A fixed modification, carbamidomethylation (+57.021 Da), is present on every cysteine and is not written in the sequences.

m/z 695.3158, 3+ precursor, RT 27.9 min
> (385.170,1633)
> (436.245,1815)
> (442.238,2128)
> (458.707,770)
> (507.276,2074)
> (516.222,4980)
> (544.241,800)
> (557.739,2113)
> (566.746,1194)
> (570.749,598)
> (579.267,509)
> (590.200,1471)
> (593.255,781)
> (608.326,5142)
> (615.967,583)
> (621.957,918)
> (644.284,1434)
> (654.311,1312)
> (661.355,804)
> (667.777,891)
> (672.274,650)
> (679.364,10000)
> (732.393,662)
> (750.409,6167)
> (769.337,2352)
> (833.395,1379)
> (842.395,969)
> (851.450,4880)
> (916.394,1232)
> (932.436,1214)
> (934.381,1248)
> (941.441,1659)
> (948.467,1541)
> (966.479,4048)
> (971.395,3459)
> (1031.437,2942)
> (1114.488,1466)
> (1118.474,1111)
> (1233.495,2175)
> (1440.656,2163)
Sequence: SDPTKDPDDFDTAATATTSK
Certainty: 99%
Could also be: none
PTMs: none
Formula: C86H134N22O38
Explained intensity: 69%
Precursor neutral mass: 2082.926 Da
Fragment assignments: {"436.245": "y4", "507.276": "y5", "608.326": "y6", "644.284": "b6", "654.311": "int. PTKDPD", "661.355": "y7-H2O", "667.777": "b12 2+", "679.364": "y7", "732.393": "y8-H2O", "750.409": "y8", "769.337": "y15-H2O 2+", "833.395": "y16-H2O 2+", "842.395": "y16 2+", "851.450": "y9", "932.436": "y18-H2O 2+", "941.441": "y18 2+", "948.467": "y10-H2O", "966.479": "y10", "971.395": "b9", "1118.474": "b10", "1233.495": "b11", "1440.656": "y14"}

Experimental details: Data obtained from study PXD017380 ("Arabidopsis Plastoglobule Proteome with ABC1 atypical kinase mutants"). The sample was sourced from Arabidopsis thaliana. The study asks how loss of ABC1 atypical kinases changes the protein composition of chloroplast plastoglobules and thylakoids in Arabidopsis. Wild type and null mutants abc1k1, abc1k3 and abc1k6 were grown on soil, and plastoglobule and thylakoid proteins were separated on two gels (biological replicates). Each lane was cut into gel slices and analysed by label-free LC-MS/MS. Sample conditions: strain: Col-0; time: 2.5 weeks growth; medium: soil, 16 hour photoperiod. For digestion, trypsin was used. Tandem mass spectra were obtained on Q Exactive.